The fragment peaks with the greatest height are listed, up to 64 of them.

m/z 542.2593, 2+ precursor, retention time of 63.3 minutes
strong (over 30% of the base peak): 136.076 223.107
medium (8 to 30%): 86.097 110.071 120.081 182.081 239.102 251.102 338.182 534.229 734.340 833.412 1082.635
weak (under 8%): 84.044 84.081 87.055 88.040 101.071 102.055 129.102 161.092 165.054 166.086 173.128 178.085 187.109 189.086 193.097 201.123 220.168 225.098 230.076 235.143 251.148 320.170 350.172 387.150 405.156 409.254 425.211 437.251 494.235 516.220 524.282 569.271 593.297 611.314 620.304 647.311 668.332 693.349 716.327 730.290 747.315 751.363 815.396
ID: SYVSIHSSGF
Confidence: confident
Close rivals: none
Monoisotopic mass: 1082.5033 Da; Precursor mass error: +0.7 ppm; Backbone bonds with an ion: 6 of 9; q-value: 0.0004; Measured neutral mass: 1082.504 Da
Annotated peaks: 166.086 y1 | 223.107 y2 | 534.229 y5 | 647.311 y6 | 734.340 y7 | 833.412 y8 | 251.102 b2 | 350.172 b3 | 516.220 y5-H2O | 716.327 y7-H2O | 815.396 y8-H2O | 173.128 internal-SI-CO | 187.109 internal-VS | 201.123 internal-SI | 225.098 internal-HS | 251.148 internal-IH | 320.170 internal-SIH-H2O | 338.182 internal-SIH | 425.211 internal-SIHS | 437.251 internal-VSIH | 86.097 L/I immonium | 110.071 H immonium | 120.081 F immonium | 136.076 Y immonium

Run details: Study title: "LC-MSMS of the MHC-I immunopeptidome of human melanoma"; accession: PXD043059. Species of origin: Homo sapiens. Conditions of this sample: extract: MHC class I immunoprecipitated peptides. These peptides were analyzed without prior protease digestion. Acquired on orbitrap.